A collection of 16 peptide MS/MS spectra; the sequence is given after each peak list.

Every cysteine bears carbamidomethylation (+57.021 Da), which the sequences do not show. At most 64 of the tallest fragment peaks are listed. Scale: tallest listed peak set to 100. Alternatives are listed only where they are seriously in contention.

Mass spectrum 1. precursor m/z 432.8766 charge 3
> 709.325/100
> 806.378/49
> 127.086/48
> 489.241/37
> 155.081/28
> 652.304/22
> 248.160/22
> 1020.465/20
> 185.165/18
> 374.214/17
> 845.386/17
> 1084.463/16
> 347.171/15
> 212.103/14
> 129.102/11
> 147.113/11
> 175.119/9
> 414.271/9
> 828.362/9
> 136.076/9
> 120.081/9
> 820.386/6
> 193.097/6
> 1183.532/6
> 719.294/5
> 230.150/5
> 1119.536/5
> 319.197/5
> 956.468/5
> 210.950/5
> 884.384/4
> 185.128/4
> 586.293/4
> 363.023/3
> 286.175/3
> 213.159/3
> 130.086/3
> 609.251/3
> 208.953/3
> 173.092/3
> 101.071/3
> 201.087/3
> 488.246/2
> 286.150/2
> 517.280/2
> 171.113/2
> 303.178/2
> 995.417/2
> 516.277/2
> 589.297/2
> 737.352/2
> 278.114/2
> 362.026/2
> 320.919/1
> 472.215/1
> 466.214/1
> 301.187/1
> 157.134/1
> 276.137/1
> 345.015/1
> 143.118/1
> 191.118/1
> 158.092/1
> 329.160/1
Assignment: LVAEM[+15.9949]KDEAM[+15.9949]K
Confidence: 0.90
Fragment matches: 1020.465 -> y9-CH4SO | 185.165 -> a2 | 1084.463 -> y9 | 129.102 -> y1-H2O | 147.113 -> y1 | 820.386 -> y7-CH4SO | 1183.532 -> y10 | 230.150 -> y2-CH4SO | 1119.536 -> y10-CH4SO | 884.384 -> y7 | 213.159 -> b2 | 130.086 -> y1-NH3 | 609.251 -> y5 | 995.417 -> y8-H2O | 737.352 -> y6 | 301.187 -> y3-CH4SO | 276.137 -> y2-H2O

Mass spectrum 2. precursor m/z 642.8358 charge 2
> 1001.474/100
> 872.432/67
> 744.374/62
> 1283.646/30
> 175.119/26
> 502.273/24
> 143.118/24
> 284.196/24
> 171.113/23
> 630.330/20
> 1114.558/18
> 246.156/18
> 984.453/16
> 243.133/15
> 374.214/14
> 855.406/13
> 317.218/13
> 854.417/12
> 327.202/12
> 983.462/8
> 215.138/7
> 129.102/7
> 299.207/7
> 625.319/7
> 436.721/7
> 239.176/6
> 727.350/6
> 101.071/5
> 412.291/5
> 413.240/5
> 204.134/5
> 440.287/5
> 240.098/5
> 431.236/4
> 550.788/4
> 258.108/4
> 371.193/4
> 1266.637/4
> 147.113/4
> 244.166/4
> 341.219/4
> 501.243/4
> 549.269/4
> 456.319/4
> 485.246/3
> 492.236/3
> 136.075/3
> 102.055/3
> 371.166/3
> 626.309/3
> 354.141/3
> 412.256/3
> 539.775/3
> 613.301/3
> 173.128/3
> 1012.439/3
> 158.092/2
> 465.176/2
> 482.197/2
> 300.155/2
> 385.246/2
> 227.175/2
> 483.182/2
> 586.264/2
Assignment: GLIEQNQQQAR
Confidence: 0.99
Fragment matches: 1001.474 -> y8 | 872.432 -> y7 | 744.374 -> y6 | 175.119 -> y1 | 502.273 -> y4 | 143.118 -> a2 | 284.196 -> b3 | 171.113 -> b2 | 630.330 -> y5 | 1114.558 -> y9 | 246.156 -> y2 | 984.453 -> y8-NH3 | 243.133 -> internal IE | 374.214 -> y3 | 855.406 -> y7-NH3 | 983.462 -> y8-H2O | 215.138 -> internal IE-CO | 436.721 -> y7 2+ | 727.350 -> y6-NH3 | 101.071 -> imm(Q) | 413.240 -> b4 | 240.098 -> internal EQ-H2O | 258.108 -> internal EQ | 371.193 -> internal IEQ | 501.243 -> y8 2+ | 549.269 -> y9-NH3 2+ | 485.246 -> y4-NH3 | 492.236 -> y8-H2O 2+ | 102.055 -> imm(E) | 371.166 -> internal QNQ | 613.301 -> y5-NH3 | 158.092 -> y1-NH3 | 385.246 -> a4 | 227.175 -> internal LI

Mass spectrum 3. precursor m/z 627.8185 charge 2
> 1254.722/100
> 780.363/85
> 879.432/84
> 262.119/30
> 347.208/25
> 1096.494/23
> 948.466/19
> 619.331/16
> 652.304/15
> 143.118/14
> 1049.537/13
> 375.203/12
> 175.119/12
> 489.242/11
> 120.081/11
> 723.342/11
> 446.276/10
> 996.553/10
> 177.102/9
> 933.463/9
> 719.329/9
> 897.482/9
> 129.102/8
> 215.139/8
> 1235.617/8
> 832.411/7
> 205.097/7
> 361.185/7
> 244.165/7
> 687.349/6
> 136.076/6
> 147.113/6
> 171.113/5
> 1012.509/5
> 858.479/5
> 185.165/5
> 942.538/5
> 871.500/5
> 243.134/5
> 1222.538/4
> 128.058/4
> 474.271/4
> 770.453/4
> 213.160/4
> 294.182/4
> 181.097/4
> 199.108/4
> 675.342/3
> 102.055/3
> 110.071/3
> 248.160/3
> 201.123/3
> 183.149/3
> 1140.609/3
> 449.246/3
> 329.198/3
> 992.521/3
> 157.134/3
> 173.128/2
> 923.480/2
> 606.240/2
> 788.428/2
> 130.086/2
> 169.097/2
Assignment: LEDPIYVYSR
Confidence: 0.90
Fragment matches: 175.119 -> y1 | 897.482 -> y7 | 215.139 -> a2 | 687.349 -> y5 | 136.076 -> imm(Y) | 1012.509 -> y8 | 243.134 -> b2 | 102.055 -> imm(E) | 449.246 -> y7 2+

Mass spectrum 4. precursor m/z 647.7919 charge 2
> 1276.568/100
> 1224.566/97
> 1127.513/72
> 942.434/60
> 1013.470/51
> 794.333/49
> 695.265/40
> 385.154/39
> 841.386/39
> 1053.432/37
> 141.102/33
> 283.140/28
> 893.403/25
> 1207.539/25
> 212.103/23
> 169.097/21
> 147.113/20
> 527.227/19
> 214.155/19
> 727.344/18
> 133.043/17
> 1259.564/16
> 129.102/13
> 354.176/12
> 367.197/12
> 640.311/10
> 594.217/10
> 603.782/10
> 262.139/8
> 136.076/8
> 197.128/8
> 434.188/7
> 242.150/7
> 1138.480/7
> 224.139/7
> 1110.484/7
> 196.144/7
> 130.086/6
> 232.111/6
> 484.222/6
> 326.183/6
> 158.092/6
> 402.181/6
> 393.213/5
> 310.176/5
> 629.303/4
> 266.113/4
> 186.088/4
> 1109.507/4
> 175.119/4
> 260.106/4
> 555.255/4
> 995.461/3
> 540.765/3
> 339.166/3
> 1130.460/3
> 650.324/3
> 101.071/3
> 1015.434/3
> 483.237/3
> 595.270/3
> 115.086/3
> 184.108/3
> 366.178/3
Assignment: QLCVVTCGDDK
Confidence: 0.99
Fragment matches: 794.333 -> y7 | 695.265 -> y6 | 385.154 -> b3-NH3 | 1053.432 -> y9 | 893.403 -> y8 | 147.113 -> y1 | 214.155 -> a2 | 133.043 -> imm(C(cam)) | 129.102 -> y1-H2O | 594.217 -> y5 | 262.139 -> y2 | 434.188 -> y4 | 242.150 -> b2 | 224.139 -> b2-H2O | 130.086 -> y1-NH3 | 484.222 -> b4-NH3 | 402.181 -> b3 | 1130.460 -> b10-H2O | 101.071 -> a1 | 1015.434 -> b9-H2O | 483.237 -> b4-H2O

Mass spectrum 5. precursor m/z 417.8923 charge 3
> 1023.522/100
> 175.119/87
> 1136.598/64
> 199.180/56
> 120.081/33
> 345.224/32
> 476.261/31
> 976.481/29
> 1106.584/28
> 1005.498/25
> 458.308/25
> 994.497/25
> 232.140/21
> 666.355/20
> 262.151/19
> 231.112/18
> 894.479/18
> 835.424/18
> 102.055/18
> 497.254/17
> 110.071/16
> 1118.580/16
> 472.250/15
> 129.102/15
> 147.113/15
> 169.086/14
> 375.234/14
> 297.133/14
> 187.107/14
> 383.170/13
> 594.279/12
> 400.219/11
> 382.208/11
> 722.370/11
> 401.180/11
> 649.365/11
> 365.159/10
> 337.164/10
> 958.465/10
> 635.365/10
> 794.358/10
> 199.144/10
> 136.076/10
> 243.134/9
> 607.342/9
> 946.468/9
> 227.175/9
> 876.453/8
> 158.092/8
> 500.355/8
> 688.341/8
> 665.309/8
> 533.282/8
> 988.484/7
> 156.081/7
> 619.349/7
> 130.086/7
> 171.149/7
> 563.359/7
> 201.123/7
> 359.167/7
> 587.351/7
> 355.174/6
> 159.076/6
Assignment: AWHAGAAELIGR
Confidence: 0.99
Fragment matches: 175.119 -> y1 | 345.224 -> y3 | 458.308 -> y4 | 232.140 -> y2 | 102.055 -> imm(E) | 110.071 -> imm(H) | 594.279 -> b6 | 794.358 -> b8 | 158.092 -> y1-NH3 | 665.309 -> b7 | 587.351 -> y5

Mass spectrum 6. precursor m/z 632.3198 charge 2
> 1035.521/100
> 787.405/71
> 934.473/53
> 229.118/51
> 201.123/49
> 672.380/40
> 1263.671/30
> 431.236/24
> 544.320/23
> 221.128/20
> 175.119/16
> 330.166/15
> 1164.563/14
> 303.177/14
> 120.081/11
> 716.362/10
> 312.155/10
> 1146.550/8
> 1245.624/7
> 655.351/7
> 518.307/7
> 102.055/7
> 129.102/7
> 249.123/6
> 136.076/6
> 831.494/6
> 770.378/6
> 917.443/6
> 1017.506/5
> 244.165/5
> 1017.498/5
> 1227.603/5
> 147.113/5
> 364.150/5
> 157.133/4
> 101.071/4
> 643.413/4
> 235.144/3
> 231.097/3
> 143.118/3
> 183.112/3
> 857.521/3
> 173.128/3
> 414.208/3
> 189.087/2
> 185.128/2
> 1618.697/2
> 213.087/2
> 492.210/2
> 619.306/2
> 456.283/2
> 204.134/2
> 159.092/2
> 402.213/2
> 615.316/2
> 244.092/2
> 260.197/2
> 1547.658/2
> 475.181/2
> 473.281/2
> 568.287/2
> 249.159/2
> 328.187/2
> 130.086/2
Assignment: VETFDQLQQR
Confidence: 0.99
Fragment matches: 1035.521 -> y8 | 787.405 -> y6 | 934.473 -> y7 | 229.118 -> b2 | 201.123 -> a2 | 672.380 -> y5 | 431.236 -> y3 | 544.320 -> y4 | 221.128 -> internal TF-CO | 175.119 -> y1 | 330.166 -> b3 | 1164.563 -> y9 | 303.177 -> y2 | 120.081 -> imm(F) | 312.155 -> b3-H2O | 1146.550 -> y9-H2O | 655.351 -> y5-NH3 | 102.055 -> imm(E) | 249.123 -> internal TF | 770.378 -> y6-NH3 | 917.443 -> y7-NH3 | 1017.506 -> y8-H2O | 364.150 -> internal TFD | 101.071 -> imm(Q) | 231.097 -> internal ET | 414.208 -> y3-NH3 | 213.087 -> internal ET-H2O | 492.210 -> internal TFDQ | 244.092 -> internal DQ

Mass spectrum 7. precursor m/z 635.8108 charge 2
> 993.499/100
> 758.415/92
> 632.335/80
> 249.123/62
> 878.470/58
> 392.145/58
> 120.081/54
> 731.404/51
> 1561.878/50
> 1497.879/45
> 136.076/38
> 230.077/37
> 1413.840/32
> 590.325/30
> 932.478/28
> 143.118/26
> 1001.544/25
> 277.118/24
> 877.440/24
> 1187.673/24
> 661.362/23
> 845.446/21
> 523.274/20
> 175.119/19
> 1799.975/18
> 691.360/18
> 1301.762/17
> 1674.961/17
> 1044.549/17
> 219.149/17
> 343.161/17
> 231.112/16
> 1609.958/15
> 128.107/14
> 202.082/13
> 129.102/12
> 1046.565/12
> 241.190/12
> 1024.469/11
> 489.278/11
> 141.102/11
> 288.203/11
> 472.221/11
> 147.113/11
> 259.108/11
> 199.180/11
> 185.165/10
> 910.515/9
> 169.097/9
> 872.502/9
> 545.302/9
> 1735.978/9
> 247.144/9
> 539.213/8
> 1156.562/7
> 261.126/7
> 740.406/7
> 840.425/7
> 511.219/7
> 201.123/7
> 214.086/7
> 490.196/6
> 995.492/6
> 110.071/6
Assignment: VFM[+15.9949]WGALSSEK
Confidence: 0.90
Fragment matches: 120.081 -> imm(F) | 877.440 -> y8 | 691.360 -> y7 | 219.149 -> a2 | 129.102 -> y1-H2O | 1024.469 -> y9 | 147.113 -> y1 | 247.144 -> b2

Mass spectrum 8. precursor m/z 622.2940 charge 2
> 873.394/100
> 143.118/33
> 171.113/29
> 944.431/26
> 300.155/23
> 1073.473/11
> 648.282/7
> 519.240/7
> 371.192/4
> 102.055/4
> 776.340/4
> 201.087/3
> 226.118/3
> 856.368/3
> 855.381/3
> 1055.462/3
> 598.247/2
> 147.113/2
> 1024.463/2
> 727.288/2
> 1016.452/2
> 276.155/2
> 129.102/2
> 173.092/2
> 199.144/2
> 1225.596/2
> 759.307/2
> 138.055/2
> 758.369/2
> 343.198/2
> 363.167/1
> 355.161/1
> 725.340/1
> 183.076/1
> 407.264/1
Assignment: GLEAPQEGGEEK
Confidence: 0.99
Fragment matches: 873.394 -> y8 | 143.118 -> a2 | 171.113 -> b2 | 944.431 -> y9 | 300.155 -> b3 | 1073.473 -> y10 | 648.282 -> y6 | 519.240 -> y5 | 371.192 -> b4 | 102.055 -> imm(E) | 776.340 -> y7 | 201.087 -> internal EA | 226.118 -> internal PQ | 856.368 -> y8-NH3 | 855.381 -> y8-H2O | 1055.462 -> y10-H2O | 598.247 -> internal PQEGGE | 147.113 -> y1 | 276.155 -> y2 | 129.102 -> y1-H2O | 173.092 -> internal EA-CO | 343.198 -> a4 | 355.161 -> internal PQE | 725.340 -> b7 | 183.076 -> internal EA-H2O

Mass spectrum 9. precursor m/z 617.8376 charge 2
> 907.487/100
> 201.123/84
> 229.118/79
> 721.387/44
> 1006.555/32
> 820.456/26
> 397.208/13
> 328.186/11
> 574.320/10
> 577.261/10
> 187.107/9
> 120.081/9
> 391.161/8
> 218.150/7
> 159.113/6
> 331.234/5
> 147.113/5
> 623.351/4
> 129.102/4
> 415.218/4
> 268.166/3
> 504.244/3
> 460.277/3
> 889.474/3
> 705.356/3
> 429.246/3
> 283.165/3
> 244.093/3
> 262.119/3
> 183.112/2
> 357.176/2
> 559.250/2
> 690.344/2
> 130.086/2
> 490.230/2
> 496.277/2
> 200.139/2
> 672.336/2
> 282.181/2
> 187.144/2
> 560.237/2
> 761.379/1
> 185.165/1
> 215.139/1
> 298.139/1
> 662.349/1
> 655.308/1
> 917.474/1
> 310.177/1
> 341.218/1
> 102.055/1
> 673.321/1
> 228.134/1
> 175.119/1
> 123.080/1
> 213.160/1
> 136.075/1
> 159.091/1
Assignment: DLVSVFNEIAK
Confidence: 0.99
Fragment matches: 907.487 -> y8 | 201.123 -> a2 | 229.118 -> b2 | 721.387 -> y6 | 1006.555 -> y9 | 820.456 -> y7 | 397.208 -> b4-H2O | 328.186 -> b3 | 574.320 -> y5 | 187.107 -> internal VS | 120.081 -> imm(F) | 391.161 -> internal FNE | 218.150 -> y2 | 159.113 -> internal VS-CO | 331.234 -> y3 | 147.113 -> y1 | 129.102 -> y1-H2O | 415.218 -> b4 | 504.244 -> internal FNEI | 460.277 -> y4 | 889.474 -> y8-H2O | 244.093 -> internal NE | 262.119 -> internal FN | 357.176 -> internal NEI | 130.086 -> y1-NH3 | 490.230 -> internal VFNE | 496.277 -> b5-H2O | 200.139 -> y2-H2O | 185.165 -> internal LV-CO | 310.177 -> b3-H2O | 102.055 -> imm(E) | 213.160 -> internal LV

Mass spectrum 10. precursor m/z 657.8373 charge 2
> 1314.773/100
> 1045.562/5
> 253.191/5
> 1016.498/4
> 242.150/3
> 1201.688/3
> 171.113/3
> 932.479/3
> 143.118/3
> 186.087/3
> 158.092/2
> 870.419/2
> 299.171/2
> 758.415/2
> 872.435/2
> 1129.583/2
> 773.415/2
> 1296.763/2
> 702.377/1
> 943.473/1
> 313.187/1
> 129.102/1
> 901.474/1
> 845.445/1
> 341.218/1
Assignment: NALDQANADIAAK
Confidence: 0.90
Fragment matches: 1016.498 -> y10 | 186.087 -> b2 | 158.092 -> a2 | 299.171 -> b3 | 1129.583 -> y11 | 773.415 -> y8 | 702.377 -> y7 | 129.102 -> y1-H2O | 901.474 -> y9

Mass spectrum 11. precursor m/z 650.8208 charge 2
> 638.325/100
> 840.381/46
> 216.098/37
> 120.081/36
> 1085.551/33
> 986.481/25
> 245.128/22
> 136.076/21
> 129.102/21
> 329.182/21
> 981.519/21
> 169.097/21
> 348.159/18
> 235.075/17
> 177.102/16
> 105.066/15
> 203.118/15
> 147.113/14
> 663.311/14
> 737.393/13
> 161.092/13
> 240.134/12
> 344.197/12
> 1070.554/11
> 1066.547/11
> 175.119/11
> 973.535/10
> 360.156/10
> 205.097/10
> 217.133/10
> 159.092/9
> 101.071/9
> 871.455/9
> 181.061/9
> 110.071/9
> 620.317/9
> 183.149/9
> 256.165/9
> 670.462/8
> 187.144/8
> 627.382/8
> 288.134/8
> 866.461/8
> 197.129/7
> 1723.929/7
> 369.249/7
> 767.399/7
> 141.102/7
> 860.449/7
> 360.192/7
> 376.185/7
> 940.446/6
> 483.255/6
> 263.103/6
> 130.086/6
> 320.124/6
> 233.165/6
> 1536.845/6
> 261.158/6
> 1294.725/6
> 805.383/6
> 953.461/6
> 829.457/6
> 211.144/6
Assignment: SQVDSFTEFLK
Confidence: 0.90
Fragment matches: 216.098 -> b2 | 120.081 -> imm(F) | 1085.551 -> y9 | 986.481 -> y8 | 129.102 -> y1-H2O | 147.113 -> y1 | 101.071 -> imm(Q) | 871.455 -> y7 | 767.399 -> y6-NH3 | 130.086 -> y1-NH3

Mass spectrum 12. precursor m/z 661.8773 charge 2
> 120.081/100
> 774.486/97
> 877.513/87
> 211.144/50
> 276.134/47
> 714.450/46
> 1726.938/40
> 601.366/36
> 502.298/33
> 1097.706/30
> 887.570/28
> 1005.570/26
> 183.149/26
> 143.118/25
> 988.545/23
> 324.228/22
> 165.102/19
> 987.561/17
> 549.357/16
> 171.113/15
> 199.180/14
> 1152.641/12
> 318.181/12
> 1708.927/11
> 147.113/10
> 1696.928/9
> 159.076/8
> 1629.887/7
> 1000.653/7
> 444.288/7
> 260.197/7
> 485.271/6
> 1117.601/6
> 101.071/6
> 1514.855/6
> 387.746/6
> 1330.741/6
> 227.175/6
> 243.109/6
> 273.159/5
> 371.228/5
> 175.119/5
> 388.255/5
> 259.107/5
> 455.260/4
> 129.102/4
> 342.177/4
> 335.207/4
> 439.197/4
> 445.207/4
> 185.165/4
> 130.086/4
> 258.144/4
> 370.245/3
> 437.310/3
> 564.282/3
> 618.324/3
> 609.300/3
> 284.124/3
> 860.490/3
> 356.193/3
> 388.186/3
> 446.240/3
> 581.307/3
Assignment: GLFQYLVNQLK
Confidence: 0.99
Fragment matches: 120.081 -> imm(F) | 877.513 -> y7 | 276.134 -> internal FQ | 714.450 -> y6 | 601.366 -> y5 | 502.298 -> y4 | 1005.570 -> y8 | 143.118 -> a2 | 988.545 -> y8-NH3 | 171.113 -> b2 | 1152.641 -> y9 | 318.181 -> b3 | 147.113 -> y1 | 260.197 -> y2 | 485.271 -> y4-NH3 | 101.071 -> imm(Q) | 243.109 -> internal NQ | 371.228 -> y3-NH3 | 388.255 -> y3 | 455.260 -> internal LVNQ | 129.102 -> y1-H2O | 342.177 -> internal VNQ | 439.197 -> internal FQY | 130.086 -> y1-NH3 | 370.245 -> y3-H2O | 609.300 -> b5 | 860.490 -> y7-NH3 | 356.193 -> internal NQL | 446.240 -> b4 | 581.307 -> a5

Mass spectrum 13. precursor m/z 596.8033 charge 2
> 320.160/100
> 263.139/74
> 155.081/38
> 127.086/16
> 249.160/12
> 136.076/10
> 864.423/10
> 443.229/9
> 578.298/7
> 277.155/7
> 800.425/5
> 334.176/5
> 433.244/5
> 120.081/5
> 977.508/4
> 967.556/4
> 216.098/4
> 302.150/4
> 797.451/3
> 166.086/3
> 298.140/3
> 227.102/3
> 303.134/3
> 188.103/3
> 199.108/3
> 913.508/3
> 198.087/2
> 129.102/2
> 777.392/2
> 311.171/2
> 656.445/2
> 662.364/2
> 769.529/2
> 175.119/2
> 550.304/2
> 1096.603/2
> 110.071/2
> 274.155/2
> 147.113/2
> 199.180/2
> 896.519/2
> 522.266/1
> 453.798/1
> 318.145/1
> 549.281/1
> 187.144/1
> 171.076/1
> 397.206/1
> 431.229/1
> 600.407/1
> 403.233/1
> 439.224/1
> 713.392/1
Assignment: NTISDLLM[+15.9949]NR
Confidence: 0.90
Fragment matches: 864.423 -> y7 | 800.425 -> y7-CH4SO | 977.508 -> y8 | 216.098 -> b2 | 188.103 -> a2 | 913.508 -> y8-CH4SO | 198.087 -> b2-H2O | 777.392 -> y6 | 311.171 -> b3-H2O | 662.364 -> y5 | 175.119 -> y1 | 549.281 -> y4 | 713.392 -> y6-CH4SO

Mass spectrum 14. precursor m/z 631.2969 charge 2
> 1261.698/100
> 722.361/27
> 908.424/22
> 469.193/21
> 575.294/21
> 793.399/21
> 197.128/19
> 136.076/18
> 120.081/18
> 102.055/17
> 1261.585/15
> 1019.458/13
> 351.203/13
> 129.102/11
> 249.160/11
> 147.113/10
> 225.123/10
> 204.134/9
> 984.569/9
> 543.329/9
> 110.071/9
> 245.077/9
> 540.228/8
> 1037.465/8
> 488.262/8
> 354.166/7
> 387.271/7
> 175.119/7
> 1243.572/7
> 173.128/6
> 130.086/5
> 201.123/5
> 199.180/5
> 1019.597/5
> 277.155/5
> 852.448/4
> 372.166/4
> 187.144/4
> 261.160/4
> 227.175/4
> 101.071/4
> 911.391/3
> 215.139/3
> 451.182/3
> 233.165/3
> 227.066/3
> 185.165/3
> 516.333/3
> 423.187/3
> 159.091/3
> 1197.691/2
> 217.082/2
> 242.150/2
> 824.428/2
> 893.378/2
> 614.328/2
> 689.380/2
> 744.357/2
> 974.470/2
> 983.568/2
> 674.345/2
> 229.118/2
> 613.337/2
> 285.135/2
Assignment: KNFSCHHFGK
Confidence: 0.99
Fragment matches: 120.081 -> imm(F) | 1261.585 -> precursor | 1019.458 -> y8 | 351.203 -> y3 | 129.102 -> y1-H2O | 147.113 -> y1 | 204.134 -> y2 | 110.071 -> imm(H) | 488.262 -> y4 | 130.086 -> y1-NH3 | 911.391 -> b7 | 893.378 -> b7-H2O

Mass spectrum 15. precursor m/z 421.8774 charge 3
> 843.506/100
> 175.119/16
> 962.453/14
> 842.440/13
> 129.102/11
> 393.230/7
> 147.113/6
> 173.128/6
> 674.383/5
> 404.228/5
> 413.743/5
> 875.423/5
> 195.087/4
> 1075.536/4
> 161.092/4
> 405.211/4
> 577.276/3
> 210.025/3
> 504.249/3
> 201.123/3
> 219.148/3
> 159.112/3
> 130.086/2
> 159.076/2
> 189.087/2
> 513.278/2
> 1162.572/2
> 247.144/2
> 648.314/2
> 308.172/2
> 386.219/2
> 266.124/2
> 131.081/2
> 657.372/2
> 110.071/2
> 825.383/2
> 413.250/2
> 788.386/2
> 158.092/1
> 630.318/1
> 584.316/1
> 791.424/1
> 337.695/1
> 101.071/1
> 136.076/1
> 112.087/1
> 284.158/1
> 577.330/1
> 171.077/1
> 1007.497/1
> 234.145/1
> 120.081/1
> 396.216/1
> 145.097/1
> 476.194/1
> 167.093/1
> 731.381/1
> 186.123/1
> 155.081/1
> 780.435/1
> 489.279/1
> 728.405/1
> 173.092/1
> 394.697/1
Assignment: TSISSADRPSDK
Confidence: 0.99
Fragment matches: 962.453 -> y9 | 129.102 -> y1-H2O | 147.113 -> y1 | 875.423 -> y8 | 1075.536 -> y10 | 161.092 -> a2 | 130.086 -> y1-NH3 | 189.087 -> b2 | 1162.572 -> y11 | 788.386 -> y7 | 584.316 -> y5-H2O | 112.087 -> imm(R-NH3) | 284.158 -> b3-H2O | 171.077 -> b2-H2O | 394.697 -> y7 2+

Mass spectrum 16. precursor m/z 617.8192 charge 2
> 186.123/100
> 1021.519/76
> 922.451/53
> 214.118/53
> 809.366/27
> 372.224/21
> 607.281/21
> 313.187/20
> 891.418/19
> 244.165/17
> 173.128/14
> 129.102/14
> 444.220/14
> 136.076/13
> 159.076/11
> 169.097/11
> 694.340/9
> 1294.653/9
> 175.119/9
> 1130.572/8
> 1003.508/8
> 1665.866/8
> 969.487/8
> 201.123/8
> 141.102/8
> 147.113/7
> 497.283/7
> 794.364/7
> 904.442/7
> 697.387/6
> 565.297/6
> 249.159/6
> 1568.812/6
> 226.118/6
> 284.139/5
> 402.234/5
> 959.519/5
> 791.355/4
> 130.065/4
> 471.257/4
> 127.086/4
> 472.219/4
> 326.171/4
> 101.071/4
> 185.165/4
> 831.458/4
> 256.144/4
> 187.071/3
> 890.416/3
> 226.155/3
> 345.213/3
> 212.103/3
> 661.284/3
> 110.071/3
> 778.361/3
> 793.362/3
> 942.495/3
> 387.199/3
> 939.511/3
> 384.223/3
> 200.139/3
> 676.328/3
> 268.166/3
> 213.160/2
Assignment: NVVLDEYGTPK
Confidence: 0.99
Fragment matches: 186.123 -> a2 | 1021.519 -> y9 | 922.451 -> y8 | 214.118 -> b2 | 809.366 -> y7 | 313.187 -> b3 | 244.165 -> y2 | 129.102 -> y1-H2O | 136.076 -> imm(Y) | 159.076 -> internal GT | 694.340 -> y6 | 1003.508 -> y9-H2O | 147.113 -> y1 | 904.442 -> y8-H2O | 565.297 -> y5 | 402.234 -> y4 | 791.355 -> y7-H2O | 185.165 -> internal VL-CO | 226.155 -> y2-H2O | 345.213 -> y3 | 384.223 -> y4-H2O | 676.328 -> y6-H2O | 213.160 -> internal VL

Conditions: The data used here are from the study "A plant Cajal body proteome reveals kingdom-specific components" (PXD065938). Sampled organism(s): Nicotiana benthamiana. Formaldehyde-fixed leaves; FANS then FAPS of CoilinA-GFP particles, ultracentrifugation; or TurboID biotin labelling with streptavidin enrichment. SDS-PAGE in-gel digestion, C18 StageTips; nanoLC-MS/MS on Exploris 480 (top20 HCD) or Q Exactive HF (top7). Proteins were cut into peptides with trypsin. Note that fragments of known charge are reported as if singly charged.